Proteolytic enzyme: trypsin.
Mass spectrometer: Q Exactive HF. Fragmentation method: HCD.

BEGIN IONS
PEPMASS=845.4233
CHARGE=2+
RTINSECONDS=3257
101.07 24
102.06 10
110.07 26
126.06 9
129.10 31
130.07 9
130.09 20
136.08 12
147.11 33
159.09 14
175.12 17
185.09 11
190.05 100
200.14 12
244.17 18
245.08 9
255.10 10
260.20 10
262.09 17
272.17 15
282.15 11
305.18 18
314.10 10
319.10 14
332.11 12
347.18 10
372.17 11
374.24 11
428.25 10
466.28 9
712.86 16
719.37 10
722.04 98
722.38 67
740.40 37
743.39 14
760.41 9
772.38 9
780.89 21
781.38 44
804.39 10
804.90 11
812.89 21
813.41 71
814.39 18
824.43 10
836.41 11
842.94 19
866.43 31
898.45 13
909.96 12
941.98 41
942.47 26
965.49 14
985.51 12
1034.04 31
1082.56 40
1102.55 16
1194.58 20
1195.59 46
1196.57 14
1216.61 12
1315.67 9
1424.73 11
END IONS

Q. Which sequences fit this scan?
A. GM(+15.99)GLVNHVFTEDNLK
Assignment confidence: confident

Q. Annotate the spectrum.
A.
102.06 immonium E
110.07 immonium H
129.10 y1-H2O+
130.09 y1-NH3+
147.11 y1+
260.20 y2+
262.09 b3+
374.24 y3+
719.37 y6+
743.39 y13++
760.41 b8-CH4SO+
836.41 precursor-H2O++
866.43 y7+
1102.55 y9+
1216.61 y10+
1315.67 y11+